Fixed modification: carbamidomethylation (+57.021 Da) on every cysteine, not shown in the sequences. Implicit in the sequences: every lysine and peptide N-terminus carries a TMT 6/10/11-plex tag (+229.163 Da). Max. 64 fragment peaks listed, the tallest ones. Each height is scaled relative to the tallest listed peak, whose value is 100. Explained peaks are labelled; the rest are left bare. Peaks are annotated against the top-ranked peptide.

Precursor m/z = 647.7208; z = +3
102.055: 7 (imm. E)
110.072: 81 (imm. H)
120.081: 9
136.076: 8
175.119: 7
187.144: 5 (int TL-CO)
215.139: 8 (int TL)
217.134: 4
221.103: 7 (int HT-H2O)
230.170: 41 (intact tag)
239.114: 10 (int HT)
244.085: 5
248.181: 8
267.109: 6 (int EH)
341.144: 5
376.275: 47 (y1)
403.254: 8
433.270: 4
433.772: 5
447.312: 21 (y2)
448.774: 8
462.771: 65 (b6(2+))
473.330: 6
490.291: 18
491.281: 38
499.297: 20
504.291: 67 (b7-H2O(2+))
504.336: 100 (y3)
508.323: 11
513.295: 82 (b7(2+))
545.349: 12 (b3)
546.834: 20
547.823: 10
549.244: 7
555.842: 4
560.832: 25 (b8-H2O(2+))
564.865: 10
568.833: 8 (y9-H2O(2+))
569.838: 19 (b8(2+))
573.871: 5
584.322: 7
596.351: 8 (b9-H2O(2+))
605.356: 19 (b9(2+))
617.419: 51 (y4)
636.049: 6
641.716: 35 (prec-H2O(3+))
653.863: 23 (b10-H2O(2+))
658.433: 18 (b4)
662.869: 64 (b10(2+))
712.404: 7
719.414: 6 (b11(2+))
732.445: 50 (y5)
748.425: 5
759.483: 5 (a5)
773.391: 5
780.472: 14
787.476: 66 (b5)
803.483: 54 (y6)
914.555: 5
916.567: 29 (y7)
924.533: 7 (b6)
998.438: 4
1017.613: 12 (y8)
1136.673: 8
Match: TTLLEHTLADLGAK [confident, 99%]
Modified residues: only the fixed ones; Precursor mass error: +3.0 ppm; Bond coverage: 11 of 13; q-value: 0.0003; From protein: Hydrogenase accessory protein HypB (hypB, A0A6P1ZDI0); Species: Oceanidesulfovibrio marinus; Neutral mass: 1940.141 Da; Stretches of unproven order: T1-L3

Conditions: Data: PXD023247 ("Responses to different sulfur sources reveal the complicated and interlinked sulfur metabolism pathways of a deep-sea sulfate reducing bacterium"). The sample comes from Oceanidesulfovibrio marinus. Cleaved with trypsin. Fragment spectra were generated by HCD and measured on Q Exactive Plus.